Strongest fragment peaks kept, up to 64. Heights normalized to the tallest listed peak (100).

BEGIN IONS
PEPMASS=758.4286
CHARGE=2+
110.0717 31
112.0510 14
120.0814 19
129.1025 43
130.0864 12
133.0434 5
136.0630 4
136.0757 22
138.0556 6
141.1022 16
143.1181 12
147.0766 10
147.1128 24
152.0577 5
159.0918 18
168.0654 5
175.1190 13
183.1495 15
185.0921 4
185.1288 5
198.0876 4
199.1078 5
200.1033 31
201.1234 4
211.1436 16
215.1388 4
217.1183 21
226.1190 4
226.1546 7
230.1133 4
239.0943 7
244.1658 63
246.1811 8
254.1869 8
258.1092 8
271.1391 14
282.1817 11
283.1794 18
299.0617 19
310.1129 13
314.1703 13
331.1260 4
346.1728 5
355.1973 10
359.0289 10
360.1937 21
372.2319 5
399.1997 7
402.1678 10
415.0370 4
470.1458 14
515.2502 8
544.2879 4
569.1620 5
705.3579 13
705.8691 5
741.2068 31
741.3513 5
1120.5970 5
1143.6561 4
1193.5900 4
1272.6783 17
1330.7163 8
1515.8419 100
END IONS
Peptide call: (+57.02)-KPLPDHVSIVEPK
Assignment confidence: doubtful, 20%
Next best: K(+57.02)PLPDHVSIVEPK, doubtful, 20%
Neutral mass: 1514.843 Da
Peak identities (top candidate):
110.0717	imm. H
129.1025	y1-H2O
130.0864	y1-NH3
147.1128	y1
226.1546	y2-H2O
244.1658	y2
283.1794	b2
355.1973	y3-H2O
1120.5970	y10
1143.6561	b10
1272.6783	b11
1330.7163	y12

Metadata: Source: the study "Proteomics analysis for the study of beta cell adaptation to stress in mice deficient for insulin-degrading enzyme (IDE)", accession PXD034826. Organism of origin: Mus musculus. Islets (~100 per mouse) lysed in RIPA, ethanol-precipitated, reduced/alkylated (TCEP/CAA), trypsin digested; nanoLC on 50 cm C18 column, 180 min gradient, Q Exactive Plus, top-10 data-dependent HCD, triplicate injections. Sample details: strain: NOD; material: pancreatic islets. Protein digestion was performed with trypsin. The peak lists were processed by MaxQuant, which moves fragments of known charge to their 1+ m/z.